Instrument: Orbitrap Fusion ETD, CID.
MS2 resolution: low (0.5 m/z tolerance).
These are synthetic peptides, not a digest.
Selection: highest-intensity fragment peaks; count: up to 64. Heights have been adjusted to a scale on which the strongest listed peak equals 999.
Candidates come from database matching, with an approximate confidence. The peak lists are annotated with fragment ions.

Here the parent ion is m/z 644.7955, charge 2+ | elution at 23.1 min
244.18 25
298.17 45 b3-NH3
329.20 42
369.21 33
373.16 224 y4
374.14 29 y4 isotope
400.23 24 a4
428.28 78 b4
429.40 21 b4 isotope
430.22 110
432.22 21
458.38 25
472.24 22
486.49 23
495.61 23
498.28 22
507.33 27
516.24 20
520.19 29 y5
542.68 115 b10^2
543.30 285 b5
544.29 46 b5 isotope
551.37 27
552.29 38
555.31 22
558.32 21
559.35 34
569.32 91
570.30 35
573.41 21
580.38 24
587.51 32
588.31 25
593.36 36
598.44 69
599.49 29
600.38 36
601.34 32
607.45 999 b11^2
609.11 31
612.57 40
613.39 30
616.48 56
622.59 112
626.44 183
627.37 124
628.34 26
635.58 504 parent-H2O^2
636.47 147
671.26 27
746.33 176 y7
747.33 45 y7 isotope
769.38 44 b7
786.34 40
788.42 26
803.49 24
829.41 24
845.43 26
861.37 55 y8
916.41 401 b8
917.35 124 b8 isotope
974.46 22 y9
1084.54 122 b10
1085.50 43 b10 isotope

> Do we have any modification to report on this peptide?
Yes. Modification entry: oxidation on M8.

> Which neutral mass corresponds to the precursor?
1287.576 Da [(m/z − 1.00728) × 2].

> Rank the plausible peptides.
KADLDPEM[Oxidation]PAEG - very high, 99%

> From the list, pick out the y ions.
y4, y5, y7, y8 and y9.

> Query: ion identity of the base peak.
At m/z 607.45: b11^2, corresponding to the first 11 residues (KADLDPEMPAE), charge 2+.

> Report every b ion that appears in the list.
b4, b5, b7, b8, b10 and b11.

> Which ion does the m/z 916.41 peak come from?
m/z 916.41 corresponds to b8, i.e. the first 8 residues (KADLDPEM), charge 1+.